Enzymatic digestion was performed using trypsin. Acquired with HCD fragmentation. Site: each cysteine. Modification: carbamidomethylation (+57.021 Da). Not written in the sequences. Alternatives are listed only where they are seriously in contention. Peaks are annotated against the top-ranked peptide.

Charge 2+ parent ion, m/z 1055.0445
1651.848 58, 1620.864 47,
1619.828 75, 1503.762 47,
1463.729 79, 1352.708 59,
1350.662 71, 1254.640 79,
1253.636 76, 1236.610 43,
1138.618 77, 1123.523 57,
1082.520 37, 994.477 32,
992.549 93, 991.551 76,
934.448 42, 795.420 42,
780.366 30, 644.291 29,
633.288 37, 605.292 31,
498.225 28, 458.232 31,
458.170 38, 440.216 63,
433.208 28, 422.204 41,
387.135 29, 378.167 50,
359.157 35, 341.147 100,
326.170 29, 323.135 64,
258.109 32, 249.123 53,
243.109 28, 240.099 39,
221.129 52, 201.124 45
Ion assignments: 795.420 y7 | 991.551 y9 | 1138.618 y10 | 1253.636 y11 | 1352.708 y12 | 1651.848 y15 | 258.109 b2 | 359.157 b3 | 458.232 b4 | 644.291 b6 | 1236.610 y11-NH3 | 240.099 b2-H2O | 341.147 b3-H2O | 440.216 b4-H2O | 992.549 y9 M+1 | 1254.640 y11 M+1
Shortlist:
1) EQTVADLVDFPVSFVESVK (very high)
Modified residues: none | Calculated mass: 2108.0678 Da | Stretches of unproven order: E1-Q2, A5-D6, P11-V12, S13-K19